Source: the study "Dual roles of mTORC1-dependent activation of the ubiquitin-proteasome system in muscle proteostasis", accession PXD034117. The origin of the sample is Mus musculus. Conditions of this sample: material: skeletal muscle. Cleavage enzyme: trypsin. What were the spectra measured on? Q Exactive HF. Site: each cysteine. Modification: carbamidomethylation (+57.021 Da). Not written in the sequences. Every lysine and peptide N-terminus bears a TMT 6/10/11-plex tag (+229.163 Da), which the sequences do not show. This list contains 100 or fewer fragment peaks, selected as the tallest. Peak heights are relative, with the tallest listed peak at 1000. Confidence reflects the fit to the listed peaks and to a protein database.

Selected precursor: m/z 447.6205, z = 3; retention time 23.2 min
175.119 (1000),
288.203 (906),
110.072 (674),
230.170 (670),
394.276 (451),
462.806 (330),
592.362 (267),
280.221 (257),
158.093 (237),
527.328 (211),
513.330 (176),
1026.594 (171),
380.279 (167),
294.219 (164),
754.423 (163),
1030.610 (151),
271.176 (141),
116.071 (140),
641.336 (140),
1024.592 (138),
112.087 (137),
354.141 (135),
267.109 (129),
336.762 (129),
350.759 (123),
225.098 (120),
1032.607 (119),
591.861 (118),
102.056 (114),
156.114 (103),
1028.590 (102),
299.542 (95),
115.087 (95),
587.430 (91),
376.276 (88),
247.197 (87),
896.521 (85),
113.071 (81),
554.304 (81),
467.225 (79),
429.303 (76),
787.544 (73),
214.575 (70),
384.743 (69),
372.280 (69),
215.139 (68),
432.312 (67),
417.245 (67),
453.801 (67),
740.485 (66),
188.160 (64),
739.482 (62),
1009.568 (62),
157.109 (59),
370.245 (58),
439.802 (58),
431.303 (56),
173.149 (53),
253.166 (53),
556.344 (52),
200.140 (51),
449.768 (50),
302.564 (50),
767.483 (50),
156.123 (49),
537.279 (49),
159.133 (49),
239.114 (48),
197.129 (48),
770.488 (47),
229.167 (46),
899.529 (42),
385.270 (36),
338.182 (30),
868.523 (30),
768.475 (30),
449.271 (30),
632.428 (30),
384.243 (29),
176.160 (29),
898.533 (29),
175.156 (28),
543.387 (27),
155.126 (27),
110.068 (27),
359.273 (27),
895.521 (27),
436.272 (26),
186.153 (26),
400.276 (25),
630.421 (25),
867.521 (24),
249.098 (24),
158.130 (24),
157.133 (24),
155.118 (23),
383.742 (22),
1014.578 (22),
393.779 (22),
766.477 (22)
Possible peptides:
1. KLSHEIR, 99%
PTMs: only the fixed ones | Mass error: +4.1 ppm | Intensity explained: 58% | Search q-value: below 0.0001 | Neutral mass: 1339.840 Da | Residues whose order the peaks leave open: none
Fragment ions: immonium E 102.056, immonium H 110.072, immonium R-NH3 112.087, y1-H2O 157.109, y1-NH3 158.093, y1 175.119, internal SH 225.098, whole tag 230.170, internal HE-CO 239.114, internal HE-H2O 249.098, internal HE 267.109, y2-NH3 271.176, y2 288.203, b1(2+) 294.219, internal LSH 338.182, b2(2+) 350.759, internal SHE 354.141, b3-H2O(2+) 385.270, b3(2+) 394.276, y3 417.245, b4-H2O(2+) 453.801, b4(2+) 462.806, internal LSHE 467.225, b5(2+) 527.328, y4-NH3 537.279, y4 554.304, b1 587.430, y5 641.336, y6 754.423, b3 787.544